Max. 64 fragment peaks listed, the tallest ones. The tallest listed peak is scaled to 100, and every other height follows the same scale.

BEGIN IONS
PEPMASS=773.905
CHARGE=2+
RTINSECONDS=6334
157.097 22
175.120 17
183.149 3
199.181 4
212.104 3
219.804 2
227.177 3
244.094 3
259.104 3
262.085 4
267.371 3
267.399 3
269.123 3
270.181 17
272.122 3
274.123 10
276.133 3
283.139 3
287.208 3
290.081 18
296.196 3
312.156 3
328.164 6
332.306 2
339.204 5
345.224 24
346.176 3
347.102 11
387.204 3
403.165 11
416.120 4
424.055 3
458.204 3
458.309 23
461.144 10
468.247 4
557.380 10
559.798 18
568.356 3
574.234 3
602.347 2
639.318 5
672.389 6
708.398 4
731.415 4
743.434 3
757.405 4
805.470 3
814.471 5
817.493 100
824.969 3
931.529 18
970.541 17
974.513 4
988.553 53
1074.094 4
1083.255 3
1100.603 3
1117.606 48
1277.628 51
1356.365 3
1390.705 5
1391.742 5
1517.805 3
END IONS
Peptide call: (carb)-LIC(cam)EGNPYVLGIR - 99%
PTMs: carbamylation on the N-terminus and carbamidomethylation on C3; Explained intensity: 72%; Protein's organism: Homo sapiens; Precursor neutral mass: 1545.795 Da; Order not shown by the fragments: P7-Y8, G11-I12
Ion assignments: 817.493 -> y7, 988.553 -> y9, 1277.628 -> y11, 1117.606 -> y10, 345.224 -> y3, 458.309 -> y4, 157.097 -> b1, 290.081 -> int C(cam)E, 931.529 -> y8, 175.120 -> y1, 270.181 -> b2, 347.102 -> int C(cam)EG, 403.165 -> int IC(cam)E, 557.380 -> y5, 461.144 -> int C(cam)EGN, 274.123 -> int IC(cam), 1390.705 -> y12, 639.318 -> y11++, 262.085 -> int C(cam)E-CO, 269.123 -> int GNP, 212.104 -> int NP

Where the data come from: This one is from Homo sapiens. Sample details: strain: NB4; material: cells; medium: RPMI-1640; method: label-free nanoLC-MS/MS, Q Exactive, Top10 HCD. Proteolysis: trypsin. Fragmentation mode: HCD.